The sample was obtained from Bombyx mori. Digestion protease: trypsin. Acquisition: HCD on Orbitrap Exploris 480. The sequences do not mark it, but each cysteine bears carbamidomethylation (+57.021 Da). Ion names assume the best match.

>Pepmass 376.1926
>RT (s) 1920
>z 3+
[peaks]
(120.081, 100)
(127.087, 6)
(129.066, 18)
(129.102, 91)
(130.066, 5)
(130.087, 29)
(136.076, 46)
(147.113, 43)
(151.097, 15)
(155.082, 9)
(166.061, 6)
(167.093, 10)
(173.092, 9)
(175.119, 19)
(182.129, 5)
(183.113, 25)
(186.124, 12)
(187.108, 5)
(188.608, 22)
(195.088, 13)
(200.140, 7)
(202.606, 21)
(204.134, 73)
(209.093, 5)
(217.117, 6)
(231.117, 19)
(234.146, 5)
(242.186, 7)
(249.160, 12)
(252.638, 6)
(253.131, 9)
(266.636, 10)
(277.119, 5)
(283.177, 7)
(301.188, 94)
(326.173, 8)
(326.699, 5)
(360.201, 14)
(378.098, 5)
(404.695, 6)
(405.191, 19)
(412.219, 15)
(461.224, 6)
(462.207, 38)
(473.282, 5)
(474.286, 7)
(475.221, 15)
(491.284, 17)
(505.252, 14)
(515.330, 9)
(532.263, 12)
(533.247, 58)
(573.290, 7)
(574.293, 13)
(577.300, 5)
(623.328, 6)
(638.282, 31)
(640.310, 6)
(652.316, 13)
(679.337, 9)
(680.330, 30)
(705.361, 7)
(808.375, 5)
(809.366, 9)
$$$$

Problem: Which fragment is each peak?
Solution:
  120.081 immonium F
  127.087 int PG-CO
  129.066 int GA
  129.102 y1-H2O
  130.087 y1-NH3
  147.113 y1
  151.097 y3++
  155.082 int PG
  167.093 int GH-CO
  186.124 y2-H2O
  187.108 y2-NH3
  195.088 int GH
  200.140 a2
  202.606 b4-H2O++
  204.134 y2
  231.117 b5-H2O++
  266.636 b6-H2O++
  277.119 int FE
  283.177 y3-H2O
  301.188 y3
  404.695 b8-H2O++
  405.191 b4-NH3
  412.219 y4-H2O
  461.224 b5-H2O
  462.207 b5-NH3
  532.263 b6-H2O
  533.247 b6-NH3
  577.300 y5
  679.337 b7-H2O
  705.361 y7
  808.375 b8-H2O
  809.366 b8-NH3

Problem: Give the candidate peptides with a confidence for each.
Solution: {"QVGHGAFEPGK": "very high"}

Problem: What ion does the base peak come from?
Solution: Ion immonium F is the peak at m/z 120.081: the immonium ion of phenylalanine.